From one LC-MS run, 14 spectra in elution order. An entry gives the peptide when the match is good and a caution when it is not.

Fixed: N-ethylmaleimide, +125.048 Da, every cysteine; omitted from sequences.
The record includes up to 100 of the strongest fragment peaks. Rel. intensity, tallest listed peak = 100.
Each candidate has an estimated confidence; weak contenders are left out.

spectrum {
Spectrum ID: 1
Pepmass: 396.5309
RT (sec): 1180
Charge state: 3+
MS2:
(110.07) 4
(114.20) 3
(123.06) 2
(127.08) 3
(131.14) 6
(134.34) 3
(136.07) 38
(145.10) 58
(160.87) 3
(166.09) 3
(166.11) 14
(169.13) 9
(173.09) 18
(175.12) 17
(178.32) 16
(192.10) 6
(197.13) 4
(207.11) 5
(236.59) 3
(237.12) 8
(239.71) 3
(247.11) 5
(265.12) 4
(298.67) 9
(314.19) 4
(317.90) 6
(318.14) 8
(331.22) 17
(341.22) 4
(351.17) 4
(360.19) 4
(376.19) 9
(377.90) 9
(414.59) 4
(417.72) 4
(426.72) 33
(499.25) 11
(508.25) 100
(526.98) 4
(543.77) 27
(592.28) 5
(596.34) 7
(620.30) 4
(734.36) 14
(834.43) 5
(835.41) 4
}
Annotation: 136.07 (imm(Y)) | 145.10 (a2) | 166.11 (y2^2+) | 173.09 (b2) | 175.12 (y1) | 237.12 (internal YT-28) | 247.11 (internal YT-18) | 265.12 (internal YT) | 314.19 (y2-17) | 318.14 (b3-18) | 331.22 (y2) | 376.19 (y6^2+) | 426.72 (y7^2+) | 499.25 (y8-18^2+) | 508.25 (y8^2+) | 543.77 (y9^2+) | 592.28 (y4-17) | 734.36 (y6-17) | 834.43 (y7-18) | 835.41 (y7-17)
Sequence: TAYTAAYDRR
P(correct): 0.99
Mass error: -1.9 ppm

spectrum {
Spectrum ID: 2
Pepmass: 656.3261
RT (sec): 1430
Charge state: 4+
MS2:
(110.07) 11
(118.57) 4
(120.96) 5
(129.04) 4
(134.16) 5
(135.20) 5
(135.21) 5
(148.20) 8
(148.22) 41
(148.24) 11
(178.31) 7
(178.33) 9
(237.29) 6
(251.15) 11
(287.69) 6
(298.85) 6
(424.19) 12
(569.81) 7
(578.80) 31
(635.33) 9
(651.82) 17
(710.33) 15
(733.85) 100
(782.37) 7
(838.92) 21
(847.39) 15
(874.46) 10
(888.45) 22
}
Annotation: 110.07 (imm(H)) | 424.19 (y8^2+) | 569.81 (y11-18^2+) | 578.80 (y11^2+) | 635.33 (y18^3+) | 651.82 (parent-18^4+) | 710.33 (y7) | 733.85 (b14^2+) | 782.37 (b15^2+) | 838.92 (b16^2+) | 847.39 (y8) | 888.45 (b17^2+)
Sequence: SRSTSAEPQRPGPDPLVHSSNSSTK
P(correct): 0.90
Mass error: -1.6 ppm; Protein match: Protein kinase-like domain-containing protein (AAT19DRAFT_15982, A0A2T0A5D2)

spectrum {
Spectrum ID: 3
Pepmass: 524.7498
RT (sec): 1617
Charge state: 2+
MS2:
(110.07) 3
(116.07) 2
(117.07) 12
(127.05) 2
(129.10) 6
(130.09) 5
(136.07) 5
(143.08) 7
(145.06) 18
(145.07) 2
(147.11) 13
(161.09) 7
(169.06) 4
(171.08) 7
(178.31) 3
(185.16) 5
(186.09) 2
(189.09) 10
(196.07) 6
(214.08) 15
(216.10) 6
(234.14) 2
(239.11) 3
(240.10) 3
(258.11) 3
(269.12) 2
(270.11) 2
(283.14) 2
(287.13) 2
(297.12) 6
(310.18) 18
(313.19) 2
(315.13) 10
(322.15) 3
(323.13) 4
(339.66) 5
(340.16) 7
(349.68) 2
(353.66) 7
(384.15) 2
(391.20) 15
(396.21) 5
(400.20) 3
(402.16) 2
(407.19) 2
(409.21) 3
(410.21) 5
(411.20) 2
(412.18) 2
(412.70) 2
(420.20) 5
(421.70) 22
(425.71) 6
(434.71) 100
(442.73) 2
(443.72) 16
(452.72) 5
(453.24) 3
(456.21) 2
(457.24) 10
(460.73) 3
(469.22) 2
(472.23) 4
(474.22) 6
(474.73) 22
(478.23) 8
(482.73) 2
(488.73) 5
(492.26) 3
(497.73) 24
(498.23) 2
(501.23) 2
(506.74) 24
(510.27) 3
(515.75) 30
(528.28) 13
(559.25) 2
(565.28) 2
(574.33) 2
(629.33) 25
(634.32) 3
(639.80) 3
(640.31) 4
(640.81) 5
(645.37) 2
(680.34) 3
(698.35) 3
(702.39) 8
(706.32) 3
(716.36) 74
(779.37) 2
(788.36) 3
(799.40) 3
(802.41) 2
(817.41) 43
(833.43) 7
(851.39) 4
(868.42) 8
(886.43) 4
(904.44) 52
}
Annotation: 117.07 (a2) | 127.05 (b2-18) | 129.10 (y1-18) | 130.09 (y1-17) | 136.07 (imm(Y)) | 145.06 (b2) | 147.11 (y1) | 161.09 (internal ST-28) | 171.08 (internal ST-18) | 189.09 (internal ST) | 214.08 (b3-18) | 310.18 (y2) | 315.13 (b4-18) | 349.68 (y6-18^2+) | 400.20 (y7-18^2+) | 402.16 (b5-18) | 407.19 (internal STAF) | 443.72 (y8-18^2+) | 452.72 (y8^2+) | 457.24 (y3) | 515.75 (parent-18^2+) | 528.28 (y4) | 629.33 (y5) | 698.35 (y6-18) | 716.36 (y6) | 799.40 (y7-18) | 817.41 (y7) | 886.43 (y8-18) | 904.44 (y8)
Sequence: GSSTSTAFYK
P(correct): 0.99
Mass error: -2.1 ppm

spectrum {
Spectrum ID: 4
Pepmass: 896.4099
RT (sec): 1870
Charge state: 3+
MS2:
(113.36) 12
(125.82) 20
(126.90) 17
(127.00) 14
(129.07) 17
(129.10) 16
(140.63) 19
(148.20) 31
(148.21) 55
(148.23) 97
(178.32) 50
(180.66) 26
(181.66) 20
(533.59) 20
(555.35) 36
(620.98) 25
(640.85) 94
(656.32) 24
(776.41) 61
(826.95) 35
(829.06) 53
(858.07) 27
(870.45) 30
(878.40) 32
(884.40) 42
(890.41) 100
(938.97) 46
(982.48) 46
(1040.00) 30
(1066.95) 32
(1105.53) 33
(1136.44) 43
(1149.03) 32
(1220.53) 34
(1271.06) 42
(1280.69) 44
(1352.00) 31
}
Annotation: 555.35 (y5) | 640.85 (y12^2+) | 776.41 (y15^2+) | 826.95 (y16^2+) | 829.06 (y24^3+) | 858.07 (y25^3+) | 870.45 (y17^2+) | 890.41 (parent-18^3+) | 938.97 (y18^2+) | 982.48 (y19^2+) | 1040.00 (y20^2+) | 1066.95 (b21^2+) | 1105.53 (y21^2+) | 1136.44 (b11) | 1149.03 (y22^2+) | 1220.53 (b24^2+) | 1271.06 (b25^2+) | 1280.69 (y12)
Sequence: DSSTSMDSHSTPSSPGEASQRPPLTK
P(correct): 0.90
Mass error: -2.3 ppm; Protein match: BY PROTMAP: gi|472581993|gb|EMS19701.1| putative regulator of cell polarity [Rhodosporidium toruloides NP11] gi|647395042|emb|CDR36278.1| RHTO0S01e18140g1_1 [Rhodosporidium toruloides] (FGENESH: predicted gene_1.819, A0A0K3C7X9)

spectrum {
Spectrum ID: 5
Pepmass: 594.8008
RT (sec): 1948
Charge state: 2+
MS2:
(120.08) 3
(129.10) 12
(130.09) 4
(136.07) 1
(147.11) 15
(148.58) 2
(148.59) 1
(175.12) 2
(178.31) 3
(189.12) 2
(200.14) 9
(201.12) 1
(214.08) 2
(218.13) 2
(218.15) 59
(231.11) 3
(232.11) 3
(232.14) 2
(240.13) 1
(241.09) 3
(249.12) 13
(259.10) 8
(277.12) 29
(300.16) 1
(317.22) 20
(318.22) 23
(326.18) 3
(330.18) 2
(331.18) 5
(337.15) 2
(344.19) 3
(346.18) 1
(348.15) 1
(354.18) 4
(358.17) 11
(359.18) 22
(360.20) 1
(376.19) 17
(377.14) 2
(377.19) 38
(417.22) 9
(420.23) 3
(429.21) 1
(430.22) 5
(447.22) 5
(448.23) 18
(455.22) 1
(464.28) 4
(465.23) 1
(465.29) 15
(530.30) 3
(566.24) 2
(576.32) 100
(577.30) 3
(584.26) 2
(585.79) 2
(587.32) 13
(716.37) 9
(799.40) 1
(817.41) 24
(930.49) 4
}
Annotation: 175.12 (y1) | 232.14 (y2) | 241.09 (b4-18) | 259.10 (b4) | 354.18 (b5-18) | 360.20 (y3) | 417.22 (y4) | 455.22 (b6-18) | 530.30 (y5) | 584.26 (b7-18) | 585.79 (parent-18^2+) | 587.32 (y6) | 716.37 (y7) | 799.40 (y8-18) | 817.41 (y8) | 930.49 (y9)
Sequence: GGGSITEGIGQGR
P(correct): 0.99
Mass error: -2.0 ppm

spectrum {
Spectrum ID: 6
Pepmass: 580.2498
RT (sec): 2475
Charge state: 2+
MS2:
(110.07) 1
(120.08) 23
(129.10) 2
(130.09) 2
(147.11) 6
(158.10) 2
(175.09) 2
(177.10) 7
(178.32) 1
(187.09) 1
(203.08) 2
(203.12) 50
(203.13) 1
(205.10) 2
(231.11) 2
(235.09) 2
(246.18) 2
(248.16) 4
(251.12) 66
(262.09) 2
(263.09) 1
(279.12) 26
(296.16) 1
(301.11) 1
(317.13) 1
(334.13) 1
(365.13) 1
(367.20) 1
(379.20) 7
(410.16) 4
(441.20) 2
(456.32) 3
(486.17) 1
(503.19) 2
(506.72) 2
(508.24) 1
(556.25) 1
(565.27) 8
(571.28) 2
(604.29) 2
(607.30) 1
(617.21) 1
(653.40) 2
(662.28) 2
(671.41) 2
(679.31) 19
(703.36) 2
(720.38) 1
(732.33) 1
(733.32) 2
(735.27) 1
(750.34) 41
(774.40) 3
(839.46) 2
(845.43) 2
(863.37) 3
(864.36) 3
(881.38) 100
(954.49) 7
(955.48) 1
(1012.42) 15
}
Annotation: 120.08 (imm(F)) | 129.10 (y1-18) | 130.09 (y1-17) | 147.11 (y1) | 175.09 (internal MA-28) | 203.08 (internal MA) | 235.09 (internal MM-28) | 248.16 (y2) | 251.12 (a2) | 263.09 (internal MM) | 279.12 (b2) | 301.11 (internal NGE) | 317.13 (internal MAN) | 334.13 (internal MMA) | 379.20 (y3) | 410.16 (b3) | 441.20 (y8^2+) | 506.72 (y9^2+) | 508.24 (y4) | 565.27 (y5) | 662.28 (y6-17) | 679.31 (y6) | 732.33 (y7-18) | 733.32 (y7-17) | 750.34 (y7) | 863.37 (y8-18) | 864.36 (y8-17) | 881.38 (y8) | 1012.42 (y9)
Sequence: FMMANGEMTK
P(correct): 0.99
Mass error: -1.8 ppm

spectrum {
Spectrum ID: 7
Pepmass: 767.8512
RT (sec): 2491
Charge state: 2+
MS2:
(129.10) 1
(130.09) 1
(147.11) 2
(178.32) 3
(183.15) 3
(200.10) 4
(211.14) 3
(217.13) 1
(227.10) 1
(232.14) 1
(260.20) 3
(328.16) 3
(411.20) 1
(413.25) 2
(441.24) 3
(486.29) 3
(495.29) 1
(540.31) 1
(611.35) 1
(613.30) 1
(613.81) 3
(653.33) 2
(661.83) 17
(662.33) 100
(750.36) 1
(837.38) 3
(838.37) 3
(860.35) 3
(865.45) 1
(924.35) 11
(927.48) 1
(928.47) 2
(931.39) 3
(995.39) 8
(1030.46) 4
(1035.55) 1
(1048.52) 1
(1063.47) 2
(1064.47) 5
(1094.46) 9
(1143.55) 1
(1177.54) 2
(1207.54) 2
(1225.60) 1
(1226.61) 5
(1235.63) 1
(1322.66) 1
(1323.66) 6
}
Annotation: 200.10 (b3) | 232.14 (y2) | 328.16 (b4) | 413.25 (a5) | 441.24 (b5) | 540.31 (b6) | 611.35 (b7) | 860.35 (y8-64) | 924.35 (y8) | 931.39 (y9-64) | 995.39 (y9) | 1030.46 (y10-64) | 1094.46 (y10) | 1207.54 (y11)
Sequence: AGAQIVAPSDMM(+15.99)DGR
P(correct): 0.50
Also possible: AGAQIVAPSDM(+15.99)MDGR - 0.40
Same sequence; the site is what is uncertain.

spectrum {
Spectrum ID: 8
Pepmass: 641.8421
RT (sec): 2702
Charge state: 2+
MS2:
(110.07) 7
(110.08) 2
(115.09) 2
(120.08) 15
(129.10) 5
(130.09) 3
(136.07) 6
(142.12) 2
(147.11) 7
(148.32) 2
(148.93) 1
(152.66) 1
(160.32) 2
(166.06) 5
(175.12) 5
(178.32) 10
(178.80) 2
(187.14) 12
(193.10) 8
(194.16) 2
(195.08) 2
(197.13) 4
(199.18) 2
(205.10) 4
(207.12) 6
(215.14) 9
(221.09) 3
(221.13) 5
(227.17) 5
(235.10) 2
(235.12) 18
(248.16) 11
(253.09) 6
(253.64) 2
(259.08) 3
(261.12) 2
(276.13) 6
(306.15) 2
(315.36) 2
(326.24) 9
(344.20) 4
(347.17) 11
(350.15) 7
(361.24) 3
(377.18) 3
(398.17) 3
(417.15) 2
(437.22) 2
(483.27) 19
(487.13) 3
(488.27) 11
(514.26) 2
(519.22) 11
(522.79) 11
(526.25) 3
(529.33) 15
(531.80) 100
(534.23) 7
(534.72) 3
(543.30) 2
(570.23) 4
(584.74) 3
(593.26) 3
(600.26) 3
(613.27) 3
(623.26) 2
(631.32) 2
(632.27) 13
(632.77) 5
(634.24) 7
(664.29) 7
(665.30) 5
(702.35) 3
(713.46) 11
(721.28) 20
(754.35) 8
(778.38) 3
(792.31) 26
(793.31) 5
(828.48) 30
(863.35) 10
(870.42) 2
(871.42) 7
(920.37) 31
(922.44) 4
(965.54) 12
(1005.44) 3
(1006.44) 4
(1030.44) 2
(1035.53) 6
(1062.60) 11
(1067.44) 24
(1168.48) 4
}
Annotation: 110.07 (imm(H)) | 129.10 (y1-18) | 130.09 (y1-17) | 136.07 (imm(Y)) | 147.11 (y1) | 193.10 (a2) | 221.09 (b2) | 248.16 (y2) | 350.15 (internal PHD) | 361.24 (y3) | 437.22 (internal HDAL) | 483.27 (y9^2+) | 522.79 (y10-18^2+) | 529.33 (y5) | 531.80 (y10^2+) | 570.23 (b5) | 623.26 (b6-18) | 713.46 (y7) | 754.35 (b7) | 828.48 (y8) | 922.44 (b9) | 965.54 (y9) | 1035.53 (b10) | 1062.60 (y10)
Sequence: GYPHDALPALTK
P(correct): 0.99
Mass error: -1.6 ppm
Likely co-fragmented peptide: ITFGAASDGDGDR [z=2] - 175.12 (y1) | 215.14 (b2) | 347.17 (y3) | 519.22 (y5) | 634.24 (y6) | 721.28 (y7) | 792.31 (y8) | 863.35 (y9) | 920.37 (y10) | 1067.44 (y11) | 1168.48 (y12)

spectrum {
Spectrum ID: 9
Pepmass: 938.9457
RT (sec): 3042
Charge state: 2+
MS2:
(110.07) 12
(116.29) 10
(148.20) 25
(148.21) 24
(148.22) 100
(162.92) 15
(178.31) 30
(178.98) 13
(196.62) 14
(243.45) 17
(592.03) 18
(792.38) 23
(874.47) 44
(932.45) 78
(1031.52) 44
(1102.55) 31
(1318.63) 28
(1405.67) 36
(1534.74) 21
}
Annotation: 932.45 (y8) | 1031.52 (y9) | 1102.55 (y10) | 1318.63 (y12) | 1405.67 (y13) | 1534.74 (y14)
Sequence: TLQESTDAVANSLDEQR
P(correct): 0.90
Mass error: -2.2 ppm

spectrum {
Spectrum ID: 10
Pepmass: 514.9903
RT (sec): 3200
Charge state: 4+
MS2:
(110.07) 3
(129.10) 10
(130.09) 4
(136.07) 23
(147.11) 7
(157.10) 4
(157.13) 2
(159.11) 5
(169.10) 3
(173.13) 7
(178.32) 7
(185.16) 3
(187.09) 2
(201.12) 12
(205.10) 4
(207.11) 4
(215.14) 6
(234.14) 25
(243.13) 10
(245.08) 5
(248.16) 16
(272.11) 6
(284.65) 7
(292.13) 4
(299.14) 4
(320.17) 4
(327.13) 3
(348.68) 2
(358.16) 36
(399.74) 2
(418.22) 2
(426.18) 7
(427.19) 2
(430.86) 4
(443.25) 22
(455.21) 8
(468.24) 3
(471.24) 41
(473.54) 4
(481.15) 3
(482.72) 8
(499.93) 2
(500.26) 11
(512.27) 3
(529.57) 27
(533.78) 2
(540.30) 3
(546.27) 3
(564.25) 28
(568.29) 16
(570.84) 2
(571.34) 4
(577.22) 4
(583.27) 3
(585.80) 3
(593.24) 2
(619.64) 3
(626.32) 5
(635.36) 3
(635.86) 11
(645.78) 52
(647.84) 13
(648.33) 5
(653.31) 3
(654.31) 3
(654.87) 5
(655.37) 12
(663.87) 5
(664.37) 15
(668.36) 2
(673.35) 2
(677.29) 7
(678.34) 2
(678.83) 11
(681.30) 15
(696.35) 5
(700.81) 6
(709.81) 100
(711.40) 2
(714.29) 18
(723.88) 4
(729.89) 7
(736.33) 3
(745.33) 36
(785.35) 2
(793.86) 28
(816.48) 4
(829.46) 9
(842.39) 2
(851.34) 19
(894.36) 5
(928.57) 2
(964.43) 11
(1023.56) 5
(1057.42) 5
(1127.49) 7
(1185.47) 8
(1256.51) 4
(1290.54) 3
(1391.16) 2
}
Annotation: 110.07 (imm(H)) | 129.10 (y1-18) | 130.09 (y1-17) | 136.07 (imm(Y)) | 147.11 (y1) | 169.10 (internal PA) | 215.14 (a2) | 234.14 (y2) | 243.13 (b2) | 245.08 (internal ED) | 292.13 (internal GAY) | 299.14 (internal YY-28) | 327.13 (internal YY) | 358.16 (b3) | 426.18 (y6^2+) | 430.86 (y9^3+) | 443.25 (a4) | 471.24 (b4) | 473.54 (y11^3+) | 481.15 (internal HCD) | 482.72 (y7^2+) | 529.57 (y13^3+) | 540.30 (a5) | 564.25 (y8^2+) | 568.29 (b5) | 645.78 (y9^2+) | 668.36 (a7) | 681.30 (y10^2+) | 696.35 (b7) | 700.81 (y11-18^2+) | 709.81 (y11^2+) | 714.29 (y5) | 736.33 (y12-18^2+) | 745.33 (y12^2+) | 793.86 (y13^2+) | 851.34 (y6) | 964.43 (y7) | 1127.49 (y8)
Sequence: IEDIPAGAYYLHHCDSK
P(correct): 0.99
Mass error: -1.9 ppm

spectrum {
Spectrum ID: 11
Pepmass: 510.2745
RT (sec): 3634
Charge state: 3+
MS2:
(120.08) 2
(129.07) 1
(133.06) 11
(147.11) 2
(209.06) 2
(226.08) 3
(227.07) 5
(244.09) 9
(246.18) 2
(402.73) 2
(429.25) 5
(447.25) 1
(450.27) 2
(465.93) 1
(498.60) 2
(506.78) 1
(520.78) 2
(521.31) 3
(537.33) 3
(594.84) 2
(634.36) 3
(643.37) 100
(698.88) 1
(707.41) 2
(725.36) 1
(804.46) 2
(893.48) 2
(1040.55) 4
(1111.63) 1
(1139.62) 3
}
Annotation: 120.08 (imm(F)) | 129.07 (internal AG) | 147.11 (y1) | 226.08 (b2-18) | 227.07 (b2-17) | 244.09 (b2) | 246.18 (y2) | 402.73 (y8^2+) | 429.25 (y12^3+) | 450.27 (y4) | 521.31 (y5) | 537.33 (y10^2+) | 594.84 (y11^2+) | 634.36 (y12-18^2+) | 643.37 (y12^2+) | 698.88 (y13-17^2+) | 707.41 (y7) | 725.36 (b6) | 804.46 (y8)
Sequence: DQPDRLPSVAGFVK
P(correct): 0.99
Mass error: -1.9 ppm

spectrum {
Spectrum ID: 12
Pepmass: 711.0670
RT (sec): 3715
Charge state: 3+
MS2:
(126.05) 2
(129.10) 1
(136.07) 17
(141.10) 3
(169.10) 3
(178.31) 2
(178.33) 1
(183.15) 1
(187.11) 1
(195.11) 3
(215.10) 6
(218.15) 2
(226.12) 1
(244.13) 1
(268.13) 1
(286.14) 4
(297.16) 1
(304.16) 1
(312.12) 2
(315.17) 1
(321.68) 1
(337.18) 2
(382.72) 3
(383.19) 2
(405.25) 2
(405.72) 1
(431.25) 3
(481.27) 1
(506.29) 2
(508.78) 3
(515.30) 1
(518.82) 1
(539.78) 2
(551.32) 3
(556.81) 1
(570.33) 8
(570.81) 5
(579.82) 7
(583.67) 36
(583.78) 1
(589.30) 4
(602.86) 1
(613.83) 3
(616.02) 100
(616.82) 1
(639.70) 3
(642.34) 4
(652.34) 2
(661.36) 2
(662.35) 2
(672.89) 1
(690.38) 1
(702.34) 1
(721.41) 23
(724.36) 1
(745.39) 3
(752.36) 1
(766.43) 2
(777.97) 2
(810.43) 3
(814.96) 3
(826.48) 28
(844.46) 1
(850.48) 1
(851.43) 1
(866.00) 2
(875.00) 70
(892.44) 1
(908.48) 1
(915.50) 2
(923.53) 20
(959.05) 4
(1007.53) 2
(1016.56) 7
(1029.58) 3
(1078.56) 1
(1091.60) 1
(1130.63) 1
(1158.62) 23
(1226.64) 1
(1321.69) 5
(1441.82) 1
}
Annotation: 129.10 (y1-18) | 187.11 (a2) | 215.10 (b2) | 218.15 (y2) | 268.13 (b3-18) | 286.14 (b3) | 321.68 (y6^2+) | 383.19 (b4) | 405.25 (internal PPPL) | 405.72 (y8^2+) | 616.02 (y18^3+) | 639.70 (y19^3+) | 642.34 (y6) | 672.89 (y13^2+) | 690.38 (b7) | 721.41 (y14^2+) | 810.43 (y8) | 826.48 (y16^2+) | 866.00 (y17-18^2+) | 875.00 (y17^2+) | 923.53 (y9) | 959.05 (y19^2+) | 1016.56 (y20^2+) | 1091.60 (y11) | 1441.82 (y14)
Sequence: VDAPPPLPPRPALPAPPTEAK
P(correct): 0.99
Mass error: -2.1 ppm

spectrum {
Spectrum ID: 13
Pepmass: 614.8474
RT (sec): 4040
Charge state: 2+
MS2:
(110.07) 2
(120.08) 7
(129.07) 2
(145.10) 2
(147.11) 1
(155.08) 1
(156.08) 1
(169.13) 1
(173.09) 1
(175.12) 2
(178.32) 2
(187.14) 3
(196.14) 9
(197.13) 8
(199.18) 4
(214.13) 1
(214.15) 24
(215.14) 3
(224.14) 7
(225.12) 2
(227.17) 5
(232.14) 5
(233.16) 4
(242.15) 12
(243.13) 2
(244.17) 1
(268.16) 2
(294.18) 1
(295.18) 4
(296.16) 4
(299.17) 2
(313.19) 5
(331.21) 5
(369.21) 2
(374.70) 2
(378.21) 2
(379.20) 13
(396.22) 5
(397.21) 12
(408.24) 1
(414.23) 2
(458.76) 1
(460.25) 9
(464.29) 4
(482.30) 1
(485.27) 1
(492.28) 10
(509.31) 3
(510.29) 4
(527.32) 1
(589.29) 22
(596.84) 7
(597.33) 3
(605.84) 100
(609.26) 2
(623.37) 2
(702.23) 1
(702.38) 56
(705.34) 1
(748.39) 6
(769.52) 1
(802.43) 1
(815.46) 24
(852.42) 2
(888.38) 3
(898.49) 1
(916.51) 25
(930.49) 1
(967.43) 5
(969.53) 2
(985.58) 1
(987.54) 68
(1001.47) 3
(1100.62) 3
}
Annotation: 145.10 (internal AT-28) | 155.08 (internal AT-18) | 173.09 (internal AT) | 175.12 (y1) | 187.14 (internal TI-28) | 197.13 (internal TI-18) | 199.18 (internal IL-28) | 214.13 (y2-18) | 214.15 (a2) | 215.14 (internal TI) | 224.14 (b2-18) | 225.12 (b2-17) | 227.17 (internal IL) | 232.14 (y2) | 242.15 (b2) | 243.13 (internal LE) | 295.18 (b3-18) | 296.16 (b3-17) | 313.19 (b3) | 331.21 (y3) | 396.22 (b4-18) | 397.21 (b4-17) | 408.24 (y7^2+) | 414.23 (b4) | 458.76 (y8^2+) | 460.25 (y4) | 485.27 (y9-18^2+) | 509.31 (b5-18) | 510.29 (b5-17) | 527.32 (b5) | 589.29 (y5) | 605.84 (parent-18^2+) | 623.37 (b6-17) | 702.38 (y6) | 815.46 (y7) | 898.49 (b8) | 916.51 (y8) | 969.53 (y9-18) | 987.54 (y9) | 1100.62 (y10)
Sequence: QIATILEEVGR
P(correct): 0.99
Mass error: -1.7 ppm

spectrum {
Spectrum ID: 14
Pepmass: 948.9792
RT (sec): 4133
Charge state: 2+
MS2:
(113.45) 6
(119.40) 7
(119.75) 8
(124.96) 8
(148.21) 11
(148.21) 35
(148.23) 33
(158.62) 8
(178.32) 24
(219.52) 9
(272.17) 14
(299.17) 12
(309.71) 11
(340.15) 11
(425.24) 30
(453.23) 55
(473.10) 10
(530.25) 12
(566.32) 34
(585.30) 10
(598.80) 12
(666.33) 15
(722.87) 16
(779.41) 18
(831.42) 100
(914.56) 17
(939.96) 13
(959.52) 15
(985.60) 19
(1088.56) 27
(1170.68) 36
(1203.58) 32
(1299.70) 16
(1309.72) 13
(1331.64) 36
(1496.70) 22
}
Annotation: 340.15 (b3) | 425.24 (a4) | 453.23 (b4) | 566.32 (b5) | 666.33 (y11^2+) | 722.87 (y12^2+) | 779.41 (y13^2+) | 831.42 (y7) | 959.52 (y8) | 1088.56 (y9) | 1203.58 (y10) | 1331.64 (y11)
Sequence: (-17.03)-QLDLIQDEKPETSLER
P(correct): 0.90
Mass error: -2.0 ppm

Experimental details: The study covers Yarrowia lipolytica and Rhodotorula toruloides. Sample details: strain: IFO0880; material: cells; method: label-free data-dependent acquisition, Orbitrap Fusion Lumos. Digestion protease: trypsin. Fragmentation mode: HCD.